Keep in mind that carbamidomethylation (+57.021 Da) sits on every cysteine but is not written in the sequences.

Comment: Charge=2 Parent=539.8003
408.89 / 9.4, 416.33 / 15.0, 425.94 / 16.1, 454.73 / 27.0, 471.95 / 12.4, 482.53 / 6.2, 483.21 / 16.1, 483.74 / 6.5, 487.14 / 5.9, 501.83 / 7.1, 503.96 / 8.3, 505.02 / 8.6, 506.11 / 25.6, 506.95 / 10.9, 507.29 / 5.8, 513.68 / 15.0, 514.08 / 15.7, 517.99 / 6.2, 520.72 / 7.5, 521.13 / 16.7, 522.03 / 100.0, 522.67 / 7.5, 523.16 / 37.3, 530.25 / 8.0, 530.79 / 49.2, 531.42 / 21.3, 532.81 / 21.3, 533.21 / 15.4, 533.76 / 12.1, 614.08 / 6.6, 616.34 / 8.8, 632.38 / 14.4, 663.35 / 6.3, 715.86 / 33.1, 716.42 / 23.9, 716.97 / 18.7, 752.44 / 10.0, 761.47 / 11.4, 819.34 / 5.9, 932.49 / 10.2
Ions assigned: 416.33 y3; 632.38 y5; 761.47 y6; 454.73 y7(2+); 663.35 b6; 819.34 b7; 932.49 b8; 530.25 b5-H2O; 530.79 parent-H2O(2+)
Sequence: LGFETDRLK, very high
Monoisotopic mass: 1077.5819 Da | Backbone bonds with an ion: 6 of 8 | Precursor neutral mass: 1077.586 Da | Order taken from the database: L1-G2, T5-D6

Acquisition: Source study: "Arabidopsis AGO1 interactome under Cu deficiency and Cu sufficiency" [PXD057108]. Taxonomy: Arabidopsis thaliana. The sample: strain: Col-0; material: seedlings; time: 12 days growth; extract: Strep-Tactin affinity purification of TST-AGO1 complexes. Enzymatic digestion was performed using trypsin. Recorded with CID fragmentation (instrument: Orbitrap Fusion). Fragment m/z values are accurate only to about 0.5.